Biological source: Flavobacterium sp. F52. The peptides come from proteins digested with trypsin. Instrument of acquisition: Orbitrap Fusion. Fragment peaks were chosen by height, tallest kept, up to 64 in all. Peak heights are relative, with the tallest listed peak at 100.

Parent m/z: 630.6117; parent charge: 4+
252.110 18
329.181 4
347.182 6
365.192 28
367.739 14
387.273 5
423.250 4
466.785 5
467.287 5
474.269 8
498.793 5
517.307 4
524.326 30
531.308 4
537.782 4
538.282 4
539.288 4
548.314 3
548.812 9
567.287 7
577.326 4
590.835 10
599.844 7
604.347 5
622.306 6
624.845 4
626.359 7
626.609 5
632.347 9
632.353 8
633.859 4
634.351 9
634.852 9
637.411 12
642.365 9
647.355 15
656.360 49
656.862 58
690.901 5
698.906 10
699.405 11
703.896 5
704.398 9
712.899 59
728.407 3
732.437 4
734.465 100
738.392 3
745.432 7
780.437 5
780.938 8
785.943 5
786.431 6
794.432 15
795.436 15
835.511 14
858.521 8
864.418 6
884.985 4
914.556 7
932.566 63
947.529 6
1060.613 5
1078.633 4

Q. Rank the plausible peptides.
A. HNIPVALLHTTNLYPTPIHLVR, probability 99%

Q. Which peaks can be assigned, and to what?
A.
| m/z | ion |
|---|---|
| 734.465 | y6 |
| 932.566 | y8 |
| 712.899 | b13 2+ |
| 656.862 | b12 2+ 13C |
| 656.360 | b12 2+ |
| 524.326 | y4 |
| 365.192 | b3 |
| 252.110 | b2 |
| 647.355 | b12-H2O 2+ |
| 794.432 | b14 2+ |
| 835.511 | y7 |
| 367.739 | y6 2+ |
| 637.411 | y5 |
| 590.835 | b11-NH3 2+ |
| 548.812 | b10 2+ |
| 704.398 | b13-NH3 2+ |
| 858.521 | b8 |
| 632.353 | b6 |
| 626.359 | prec-NH3 4+ |
| 914.556 | y8-H2O |
| 745.432 | b7 |
| 347.182 | b3-H2O |
| 626.609 | prec-NH3 4+ 13C |
| 703.896 | b13-H2O 2+ |
| 467.287 | y8 2+ 13C |
| 466.785 | y8 2+ |
| 387.273 | y3 |
| 329.181 | internal TNL |
| 548.314 | y9 2+ |
| 728.407 | b7-NH3 |

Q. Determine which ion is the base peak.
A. m/z 734.465 = y6; the last 6 residues (PIHLVR), charge 1+.

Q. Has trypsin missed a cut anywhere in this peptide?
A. No, none.